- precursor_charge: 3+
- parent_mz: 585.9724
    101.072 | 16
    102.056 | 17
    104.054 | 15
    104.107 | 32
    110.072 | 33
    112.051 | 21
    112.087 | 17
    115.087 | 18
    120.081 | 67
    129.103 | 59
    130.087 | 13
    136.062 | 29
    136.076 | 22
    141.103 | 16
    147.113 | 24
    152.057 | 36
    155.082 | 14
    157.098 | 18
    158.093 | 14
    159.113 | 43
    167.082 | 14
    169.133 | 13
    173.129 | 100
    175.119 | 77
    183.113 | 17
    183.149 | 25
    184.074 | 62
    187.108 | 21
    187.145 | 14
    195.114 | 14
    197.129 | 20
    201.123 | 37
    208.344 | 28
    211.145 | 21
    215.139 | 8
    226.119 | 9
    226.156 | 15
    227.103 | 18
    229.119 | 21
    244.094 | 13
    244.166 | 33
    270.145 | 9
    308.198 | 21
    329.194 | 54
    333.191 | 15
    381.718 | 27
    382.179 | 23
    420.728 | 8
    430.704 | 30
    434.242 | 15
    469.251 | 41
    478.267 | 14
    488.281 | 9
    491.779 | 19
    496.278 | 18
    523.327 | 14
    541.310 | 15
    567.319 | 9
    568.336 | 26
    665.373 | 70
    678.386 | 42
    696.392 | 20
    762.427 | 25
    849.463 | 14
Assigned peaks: 175.119 (y(1) +R), 329.194 (y(3) +PG), 382.179 (y(7)++), 430.704 (y(8)++ +P), 201.123 (b(2) +SL), 696.392 (b(7)), 158.093 (y(1)-NH3), 469.251 (y(5)-H3PO4), 665.373 (y(7)-H3PO4), 333.191 (y(7)-H3PO4++), 762.427 (y(8)-H3PO4), 381.718 (y(8)-H3PO4++), 849.463 (y(9)-H3PO4), 183.113 (b(2)-H2O), 678.386 (b(7)-H2O), 173.129 (a(2)), 308.198 (LPP internal), 496.278 (PPLST internal), 112.087 (immonium R-NH3)
Best candidate: SLPPLSTLSPPVAS[+79.9663]PGR, firm, 99%
Modified residues: phosphorylation on S14 | Monoisotopic mass: 1754.8968 Da | Protein: Protein SDS23 (NCU02358, Q7S4W8) | Precursor neutral mass: 1754.895 Da | Specificity: one end was not made by the enzyme | Order not fixed by the main ion series: S1-L2, P3-T7, L8-S9, P11-S14, P15-G16

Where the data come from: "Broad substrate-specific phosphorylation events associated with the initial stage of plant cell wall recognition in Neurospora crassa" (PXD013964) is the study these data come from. Sample organism: Neurospora crassa. The digestion used trypsin. Instrument of acquisition: Q Exactive.